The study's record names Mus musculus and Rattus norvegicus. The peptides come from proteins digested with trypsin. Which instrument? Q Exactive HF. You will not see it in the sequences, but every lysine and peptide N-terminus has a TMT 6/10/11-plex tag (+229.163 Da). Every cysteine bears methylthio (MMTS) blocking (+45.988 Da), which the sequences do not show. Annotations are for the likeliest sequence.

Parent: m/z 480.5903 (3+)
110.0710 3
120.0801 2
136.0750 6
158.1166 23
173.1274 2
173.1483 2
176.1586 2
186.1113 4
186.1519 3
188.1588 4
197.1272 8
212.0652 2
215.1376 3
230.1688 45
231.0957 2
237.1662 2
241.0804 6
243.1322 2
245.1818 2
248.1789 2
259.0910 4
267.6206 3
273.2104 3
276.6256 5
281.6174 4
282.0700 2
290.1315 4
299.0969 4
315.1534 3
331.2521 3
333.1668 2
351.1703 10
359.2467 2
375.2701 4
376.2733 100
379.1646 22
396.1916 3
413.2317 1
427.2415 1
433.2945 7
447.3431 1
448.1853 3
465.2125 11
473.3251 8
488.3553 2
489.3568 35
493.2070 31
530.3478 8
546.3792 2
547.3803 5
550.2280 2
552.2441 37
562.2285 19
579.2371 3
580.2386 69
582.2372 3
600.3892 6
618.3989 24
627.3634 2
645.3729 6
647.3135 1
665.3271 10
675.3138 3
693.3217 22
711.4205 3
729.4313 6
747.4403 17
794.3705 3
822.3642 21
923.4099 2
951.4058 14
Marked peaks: int(LE-CO) = 215.1376, cleaved tag = 230.1688, int(EE-CO) = 231.0957, int(EE-H2O) = 241.0804, int(LE) = 243.1322, y2^2 = 245.1818, int(EE) = 259.0910, a1 = 351.1703, y1-NH3 = 359.2467, y1 = 376.2733, b1 = 379.1646, a2 = 465.2125, y2 = 489.3568, b2 = 493.2070, a3 = 552.2441, b3-H2O = 562.2285, b3 = 580.2386, y3-H2O = 600.3892, y3 = 618.3989, a4 = 665.3271, b4-H2O = 675.3138, b4 = 693.3217, y4-H2O = 729.4313, y4 = 747.4403, a5 = 794.3705, b5 = 822.3642, a6 = 923.4099, b6 = 951.4058
Best match: CNSLEEIK
Probability: 99%
Runners-up: nothing close
Modifications: only the fixed ones | Chemical formula: C55[13C]8H108N12[15N]2O19S2 | Mass error: -5.2 ppm | Explained intensity: 77% | Stretches of unproven order: none